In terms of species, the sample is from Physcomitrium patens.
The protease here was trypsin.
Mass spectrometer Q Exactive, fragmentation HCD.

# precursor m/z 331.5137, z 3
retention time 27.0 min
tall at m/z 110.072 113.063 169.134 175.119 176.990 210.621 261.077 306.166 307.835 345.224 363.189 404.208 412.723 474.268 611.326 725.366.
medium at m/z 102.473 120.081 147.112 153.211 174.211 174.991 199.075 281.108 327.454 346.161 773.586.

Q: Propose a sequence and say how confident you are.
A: APVNHEGIR
P(correct): 99%
Other contenders: none close

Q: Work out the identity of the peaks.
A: y(1) (175.119), y(3) (345.224), y(4) (474.268), y(5) (611.326), y(5)++ (306.166), y(6) (725.366), y(6)++ (363.189), y(7)++ (412.723), y(8)+++ (307.835), y(7)-NH3++ (404.208), H immonium (110.072)